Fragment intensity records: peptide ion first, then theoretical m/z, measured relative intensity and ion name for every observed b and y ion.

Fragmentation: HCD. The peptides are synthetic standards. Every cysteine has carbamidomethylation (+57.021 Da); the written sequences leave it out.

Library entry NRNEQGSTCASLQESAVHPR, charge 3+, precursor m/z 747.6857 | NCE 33
* 175.119|13 "y1"
* 272.172|76 "y2"
* 398.209|3 "y7 2+"
* 409.231|44 "y3"
* 508.299|23 "y4"
* 514.237|18 "b4"
* 524.217|5 "b9 2+"
* 559.736|6 "b10 2+"
* 562.296|4 "y10 2+"
* 579.336|20 "y5"
* 603.252|17 "b11 2+"
* 642.295|27 "b5"
* 666.368|80 "y6"
* 699.317|16 "b6"
* 786.349|26 "b7"
* 788.344|4 "b14 2+"
* 795.411|92 "y7"
* 887.397|34 "b8"
* 923.469|100 "y8"
* 985.443|5 "b18 2+"
* 1036.553|26 "y9"
* 1047.427|14 "b9"
* 1118.464|26 "b10"
* 1123.585|31 "y10"
* 1194.623|12 "y11"
* 1205.496|32 "b11"
* 1318.580|13 "b12"

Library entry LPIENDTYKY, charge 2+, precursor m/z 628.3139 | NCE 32
* 182.081|28 "y1"
* 211.144|97 "b2"
* 310.176|86 "y2"
* 324.228|8 "b3"
* 453.271|12 "b4"
* 473.239|21 "y3"
* 523.245|6 "y8 2+"
* 567.314|4 "b5"
* 571.772|100 "y9 2+"
* 574.287|17 "y4"
* 682.341|17 "b6"
* 689.314|8 "y5"
* 783.388|11 "b7"
* 803.357|28 "y6"
* 932.400|77 "y7"
* 946.452|7 "b8"
* 1045.484|59 "y8"
* 1142.536|25 "y9"

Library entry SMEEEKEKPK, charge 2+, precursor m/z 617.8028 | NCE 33
* 147.113|11 "y1"
* 219.080|63 "b2"
* 244.166|100 "y2"
* 348.122|27 "b3"
* 372.261|26 "y3"
* 444.245|6 "y7 2+"
* 477.165|13 "b4"
* 501.303|22 "y4"
* 508.767|49 "y8 2+"
* 544.750|5 "b9 2+"
* 574.287|25 "y9 2+"
* 606.208|12 "b5"
* 629.398|27 "y5"
* 734.303|6 "b6"
* 758.441|31 "y6"
* 863.345|39 "b7"
* 887.483|45 "y7"
* 991.440|29 "b8"
* 1016.526|69 "y8"

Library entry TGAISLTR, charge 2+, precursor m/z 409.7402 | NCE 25
* 159.076|42 "b2"
* 175.119|3 "y1"
* 230.114|52 "b3"
* 238.645|1 "y4 2+"
* 276.167|5 "y2"
* 295.187|4 "y5 2+"
* 330.706|1 "y6 2+"
* 343.198|5 "b4"
* 359.216|1 "y7 2+"
* 389.251|11 "y3"
* 430.230|1 "b5"
* 476.283|100 "y4"
* 543.314|1 "b6"
* 589.367|54 "y5"
* 660.404|33 "y6"
* 717.425|24 "y7"

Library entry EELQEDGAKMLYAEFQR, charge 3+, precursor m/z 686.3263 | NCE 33
* 175.119|12 "y1"
* 259.092|35 "b2"
* 303.178|5 "y2"
* 407.198|1 "y6 2+"
* 450.246|27 "y3"
* 500.235|1 "b4"
* 579.289|33 "y4"
* 593.308|10 "y9 2+"
* 628.826|1 "y10 2+"
* 650.326|68 "y5"
* 657.337|12 "y11 2+"
* 714.851|16 "y12 2+"
* 744.305|1 "b6"
* 779.372|32 "y13 2+"
* 813.389|100 "y6"
* 843.401|14 "y14 2+"
* 872.363|2 "b8"
* 899.943|21 "y15 2+"
* 926.473|54 "y7"
* 964.465|2 "y16 2+"
* 1000.458|2 "b9"
* 1057.514|53 "y8"
* 1131.499|4 "b10"
* 1185.609|12 "y9"
* 1244.583|1 "b11"
* 1256.646|2 "y10"
* 1313.667|4 "y11"
* 1428.694|3 "y12"
* 1557.737|2 "y13"